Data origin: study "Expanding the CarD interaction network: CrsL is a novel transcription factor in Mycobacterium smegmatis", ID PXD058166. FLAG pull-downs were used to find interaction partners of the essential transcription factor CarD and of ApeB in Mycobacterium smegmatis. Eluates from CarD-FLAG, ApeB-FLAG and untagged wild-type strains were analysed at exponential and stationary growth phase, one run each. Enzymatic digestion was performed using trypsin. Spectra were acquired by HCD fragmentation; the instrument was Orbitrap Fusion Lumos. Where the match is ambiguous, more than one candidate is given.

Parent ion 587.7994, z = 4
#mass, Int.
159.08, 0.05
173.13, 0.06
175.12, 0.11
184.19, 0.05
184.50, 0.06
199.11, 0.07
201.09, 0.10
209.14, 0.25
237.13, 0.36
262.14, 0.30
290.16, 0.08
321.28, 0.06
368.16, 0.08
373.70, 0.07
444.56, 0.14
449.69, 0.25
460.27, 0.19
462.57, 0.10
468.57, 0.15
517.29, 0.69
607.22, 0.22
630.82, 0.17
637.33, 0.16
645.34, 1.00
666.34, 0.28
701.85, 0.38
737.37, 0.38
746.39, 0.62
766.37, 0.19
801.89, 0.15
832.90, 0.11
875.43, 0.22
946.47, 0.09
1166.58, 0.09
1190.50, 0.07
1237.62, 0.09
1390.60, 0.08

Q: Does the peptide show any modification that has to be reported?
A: Negative.

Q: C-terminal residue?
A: Arginine (R).

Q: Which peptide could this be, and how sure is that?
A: HVADTLEKHTGAAAAETGAGWVR
Reliability: 99%

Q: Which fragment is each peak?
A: 159.08 TG internal; 175.12 y1; 201.09 AE internal; 209.14 a2; 237.13 b2; 290.16 b3-H2O; 373.70 y7++; 444.56 b13+++; 460.27 y3; 517.29 y4; 630.82 b12++; 637.33 b6; 645.34 y6; 666.34 b13++; 701.85 b14++; 737.37 b15++; 746.39 y7; 766.37 b7; 801.89 b16++; 875.43 y8; 946.47 y9

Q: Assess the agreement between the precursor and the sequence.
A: The error is +0.7 ppm relative to the theoretical m/z of 587.7990.

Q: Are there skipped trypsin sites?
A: missed=1; after K8.